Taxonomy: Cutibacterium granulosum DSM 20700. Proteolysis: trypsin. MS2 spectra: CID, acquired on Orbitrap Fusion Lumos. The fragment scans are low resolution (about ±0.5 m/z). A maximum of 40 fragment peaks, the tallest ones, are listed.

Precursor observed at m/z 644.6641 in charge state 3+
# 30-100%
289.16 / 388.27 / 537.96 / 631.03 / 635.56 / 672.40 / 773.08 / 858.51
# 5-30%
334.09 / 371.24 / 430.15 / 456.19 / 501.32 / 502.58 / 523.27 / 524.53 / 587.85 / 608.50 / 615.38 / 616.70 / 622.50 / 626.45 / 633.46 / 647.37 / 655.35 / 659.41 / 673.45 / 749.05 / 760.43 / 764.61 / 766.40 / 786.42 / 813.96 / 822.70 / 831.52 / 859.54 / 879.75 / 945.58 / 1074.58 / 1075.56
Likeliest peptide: RVN(deam)FELANEWGNLVNR 0.95
Error: +2.8 ppm
Share of listed intensity explained: 70%
Cleavages seen: 11 of 15
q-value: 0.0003
Protein match: Methionine--tRNA ligase (metG, U1EWJ4)
Residues: 396-411
Species: Cutibacterium granulosum
Identified fragments:
y6 672.40
b10 2+ 631.03
b9 2+ 537.96
y3 388.27
y7 858.51
b13 2+ 773.08
y2 289.16
y6 iso1 673.45
b14 2+ 822.70
b9 1074.58
y6-NH3 655.35
y7 iso1 859.54
b6 760.43
b7 831.52
b15 2+ or y15-H2O 2+ 879.75
y5 615.38
y4 501.32
b11 2+ 659.41
b3 371.24
b9 iso1 1075.56
b8 945.58
b5 647.37